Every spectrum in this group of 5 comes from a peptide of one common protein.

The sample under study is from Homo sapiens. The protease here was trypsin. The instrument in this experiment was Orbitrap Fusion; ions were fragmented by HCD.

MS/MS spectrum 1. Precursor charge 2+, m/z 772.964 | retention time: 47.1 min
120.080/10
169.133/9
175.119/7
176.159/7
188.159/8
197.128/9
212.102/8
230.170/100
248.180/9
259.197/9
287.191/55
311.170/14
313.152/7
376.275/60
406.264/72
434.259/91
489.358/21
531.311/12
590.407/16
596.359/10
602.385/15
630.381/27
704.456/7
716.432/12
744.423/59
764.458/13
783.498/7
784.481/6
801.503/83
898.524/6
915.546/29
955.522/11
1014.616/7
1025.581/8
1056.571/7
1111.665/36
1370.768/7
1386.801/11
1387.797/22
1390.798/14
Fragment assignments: 120.08 immonium F | 169.13 int. PV-CO | 197.13 int. PV | 212.10 int. NP | 230.17 cleaved tag | 259.20 a1 | 287.19 b1 | 311.17 int. PVN | 313.15 int. PNT | 376.28 y1 | 406.26 a2 | 434.26 b2 | 489.36 y2 | 531.31 b3 | 590.41 y3 | 602.39 a4 | 630.38 b4 | 704.46 y4 | 716.43 a5 | 744.42 b5 | 783.50 y5-H2O | 784.48 y5-NH3 | 801.50 y5 | 898.52 y6-NH3 | 915.55 y6 | 955.52 b7 | 1014.62 y7 | 1056.57 b8 | 1111.67 y8
Best hit: [TMT6plex]-GFPVNPNTLK[TMT6plex]
Reliability: 0.99
Competing matches: none in contention

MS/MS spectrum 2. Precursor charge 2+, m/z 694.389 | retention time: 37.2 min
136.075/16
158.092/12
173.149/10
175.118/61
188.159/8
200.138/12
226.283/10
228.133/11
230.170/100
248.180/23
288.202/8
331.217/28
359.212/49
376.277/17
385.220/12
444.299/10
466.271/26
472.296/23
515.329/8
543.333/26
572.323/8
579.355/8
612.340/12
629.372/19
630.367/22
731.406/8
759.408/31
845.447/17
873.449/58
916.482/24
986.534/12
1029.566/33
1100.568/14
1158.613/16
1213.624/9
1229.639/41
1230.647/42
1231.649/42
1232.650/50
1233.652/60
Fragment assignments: 158.09 y1-NH3 | 175.12 y1 | 200.14 int. NI-CO | 228.13 int. NI | 230.17 cleaved tag | 288.20 y2 | 331.22 a1 | 359.21 b1 | 385.22 y3-NH3 | 444.30 a2 | 472.30 b2 | 515.33 y4 | 543.33 b3 | 612.34 y5-NH3 | 629.37 y5 | 630.37 b4 | 759.41 b5 | 845.45 y7 | 873.45 b6 | 916.48 y8 | 986.53 b7 | 1029.57 y9 | 1100.57 b8
Best hit: [TMT6plex]-ELASENINLR
Reliability: 0.99
Competing matches: none in contention

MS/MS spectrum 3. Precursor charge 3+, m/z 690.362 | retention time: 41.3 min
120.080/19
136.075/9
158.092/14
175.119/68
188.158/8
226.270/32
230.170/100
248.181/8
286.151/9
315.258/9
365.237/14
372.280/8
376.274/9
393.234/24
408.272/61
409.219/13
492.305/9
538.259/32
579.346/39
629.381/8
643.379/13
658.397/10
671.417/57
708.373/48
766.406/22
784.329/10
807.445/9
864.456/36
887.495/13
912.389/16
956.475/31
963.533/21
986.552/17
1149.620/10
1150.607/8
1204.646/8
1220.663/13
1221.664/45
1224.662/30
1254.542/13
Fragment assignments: 120.08 immonium F | 158.09 y1-NH3 | 175.12 y1 | 230.17 cleaved tag | 315.26 a1 | 408.27 b3^2 | 409.22 y3 | 538.26 y4 | 579.35 b6^2 | 643.38 b7^2 | 766.41 b9^2 | 784.33 y6 | 912.39 y7 | 1254.54 y10
Best hit: [TMT6plex]-IK[TMT6plex]DINDQMDESFR
Reliability: 0.99
Competing matches: none in contention

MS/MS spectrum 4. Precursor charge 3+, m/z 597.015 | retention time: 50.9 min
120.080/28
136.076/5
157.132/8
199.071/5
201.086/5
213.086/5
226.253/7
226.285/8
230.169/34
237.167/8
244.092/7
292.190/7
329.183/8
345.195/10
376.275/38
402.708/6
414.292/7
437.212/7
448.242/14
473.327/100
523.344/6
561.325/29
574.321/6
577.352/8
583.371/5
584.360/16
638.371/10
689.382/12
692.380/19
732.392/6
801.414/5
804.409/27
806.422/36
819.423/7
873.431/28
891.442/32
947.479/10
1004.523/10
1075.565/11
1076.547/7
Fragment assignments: 230.17 cleaved tag | 237.17 y2^2 | 244.09 int. QD | 329.18 int. SIQ | 376.28 y1 | 448.24 b2 | 473.33 y2 | 561.33 b3 | 583.37 y3-H2O | 584.36 y3-NH3 | 689.38 b4 | 804.41 b5 | 873.43 b6-H2O | 891.44 b6 | 1004.52 b7 | 1075.57 b8
Best hit: [TMT6plex]-MSIQDSLALQPK[TMT6plex]
Reliability: 0.99
Competing matches: none in contention

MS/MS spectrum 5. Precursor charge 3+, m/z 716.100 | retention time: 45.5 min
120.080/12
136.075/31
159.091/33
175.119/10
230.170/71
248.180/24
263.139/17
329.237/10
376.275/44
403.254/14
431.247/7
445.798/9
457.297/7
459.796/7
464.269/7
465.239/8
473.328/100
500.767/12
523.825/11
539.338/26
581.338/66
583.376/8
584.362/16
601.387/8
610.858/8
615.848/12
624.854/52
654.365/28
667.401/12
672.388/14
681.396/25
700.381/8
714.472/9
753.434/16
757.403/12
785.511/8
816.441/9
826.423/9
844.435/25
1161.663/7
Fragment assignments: 230.17 cleaved tag | 376.28 y1 | 403.25 b3^2 | 459.80 b4^2 | 473.33 y2 | 523.83 b5^2 | 581.34 b6^2 | 583.38 y3-H2O | 584.36 y3-NH3 | 601.39 y3 | 615.85 b7-H2O^2 | 624.85 b7^2 | 672.39 b8-H2O^2 | 681.40 b8^2 | 714.47 y4 | 785.51 y5 | 1161.66 b6
Best hit: [TMT6plex]-K[TMT6plex]MSIQDSLALQPK[TMT6plex]
Reliability: 0.99
Competing matches: none in contention

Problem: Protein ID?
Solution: Pleckstrin homology-like domain family B member 2 (PHLDB2, Q86SQ0).

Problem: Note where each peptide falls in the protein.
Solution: KMSIQDSLALQPK (210-222), MSIQDSLALQPK (211-222), ELASENINLR (228-237), IKDINDQMDESFR (608-620), GFPVNPNTLK (819-828).

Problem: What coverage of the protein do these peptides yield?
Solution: A total of 46 of 1253 residues (4%).